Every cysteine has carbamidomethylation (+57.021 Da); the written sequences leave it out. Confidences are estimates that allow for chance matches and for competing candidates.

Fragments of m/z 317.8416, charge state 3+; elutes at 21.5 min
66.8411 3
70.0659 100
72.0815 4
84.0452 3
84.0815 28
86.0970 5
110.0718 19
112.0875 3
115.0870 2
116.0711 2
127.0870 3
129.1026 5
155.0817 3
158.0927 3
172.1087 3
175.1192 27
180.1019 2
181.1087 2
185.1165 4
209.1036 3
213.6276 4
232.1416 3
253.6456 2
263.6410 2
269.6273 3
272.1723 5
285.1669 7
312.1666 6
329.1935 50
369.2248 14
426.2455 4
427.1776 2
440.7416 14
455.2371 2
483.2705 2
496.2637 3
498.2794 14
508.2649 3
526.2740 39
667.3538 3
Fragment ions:
70.07 → imm. P
329.19 → y3
526.27 → b6
175.12 → y1
498.28 → a6
440.74 → y9++
285.17 → b3
312.17 → b7++
213.63 → y4++
426.25 → y4
112.09 → imm. R-NH3
232.14 → y2
508.26 → b6-H2O
155.08 → internal-GP
158.09 → y1-NH3
667.35 → y7
127.09 → internal-GP-CO
483.27 → y5
263.64 → b6++
Call: AGRPSGPPGR
How sure: 0.99
Modified residues: none
Theoretical neutral mass: 950.5046 Da
Precursor error: -1.7 ppm
Share of listed intensity explained: 71%
Cleavages seen: 7 of 9
Protein: Protein Shroom2 (Shroom2, A2ALU4)
Observed mass: 950.503 Da

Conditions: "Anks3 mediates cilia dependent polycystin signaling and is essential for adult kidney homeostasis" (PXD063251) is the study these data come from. In terms of species, the sample is from Mus musculus. Conditions of this sample: strain: Pkd1 flox/flox; Pax8rtTA; TetOCre; material: primary kidney cell culture; extract: anti-Anks3 immunoprecipitate, 75 kDa gel band. The peptides come from proteins digested with trypsin. Note that the instrument was Q Exactive Plus.